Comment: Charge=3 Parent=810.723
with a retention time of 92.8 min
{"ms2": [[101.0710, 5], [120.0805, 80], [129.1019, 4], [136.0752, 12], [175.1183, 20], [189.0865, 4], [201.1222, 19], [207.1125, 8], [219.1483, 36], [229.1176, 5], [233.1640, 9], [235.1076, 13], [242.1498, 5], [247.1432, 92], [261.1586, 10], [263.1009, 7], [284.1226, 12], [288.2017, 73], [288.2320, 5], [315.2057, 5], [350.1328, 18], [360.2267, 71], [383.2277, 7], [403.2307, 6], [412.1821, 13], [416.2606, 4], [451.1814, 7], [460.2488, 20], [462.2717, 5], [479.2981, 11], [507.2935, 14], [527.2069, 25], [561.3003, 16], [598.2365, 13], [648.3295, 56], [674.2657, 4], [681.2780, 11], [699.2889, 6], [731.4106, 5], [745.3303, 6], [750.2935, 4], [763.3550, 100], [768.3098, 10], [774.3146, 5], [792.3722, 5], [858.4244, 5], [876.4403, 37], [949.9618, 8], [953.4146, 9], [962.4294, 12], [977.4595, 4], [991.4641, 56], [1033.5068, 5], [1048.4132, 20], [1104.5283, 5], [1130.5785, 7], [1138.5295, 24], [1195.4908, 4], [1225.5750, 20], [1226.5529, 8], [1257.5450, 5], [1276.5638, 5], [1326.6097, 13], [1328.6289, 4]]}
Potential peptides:
1. VFLFPADQDATSFDIDSTGDLR, 99%
Intensity explained: 84%
From protein: RAF-like serine/threonine-protein kinase PRAF (PRAF, A0A2R6XIK6)
Location: 262-283
Taxon: Marchantia polymorpha
Precursor neutral mass: 2429.147 Da
Residues the ladder does not order: V1-F2, P5-D9
Peaks accounted for: 101.0710 imm(Q), 120.0805 imm(F), 175.1183 y1, 189.0865 TS internal, 201.1222 DI-CO internal, 207.1125 SF-CO internal, 219.1483 a2, 229.1176 DI internal, 233.1640 FL-CO internal, 235.1076 SF internal, 247.1432 b2, 261.1586 FL internal, 263.1009 FD internal, 284.1226 PAD internal, 288.2017 y2, 350.1328 SFD internal, 360.2267 b3, 403.2307 y3, 412.1821 PADQ internal, 451.1814 TSFD internal, 460.2488 y4, 479.2981 a4, 507.2935 b4, 527.2069 PADQD internal, 561.3003 y5, 648.3295 y6, 763.3550 y7, 858.4244 y8-H2O, 876.4403 y8, 953.4146 y18-H2O++, 962.4294 y18++, 991.4641 y9, 1033.5068 b9, 1104.5283 b10, 1138.5295 y10, 1225.5750 y11, 1326.6097 y12

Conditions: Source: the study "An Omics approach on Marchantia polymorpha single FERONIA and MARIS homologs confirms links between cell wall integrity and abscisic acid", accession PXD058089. Taxon: Marchantia polymorpha. Enzyme: trypsin. Precursors were fragmented using HCD; instrument: Q Exactive Plus.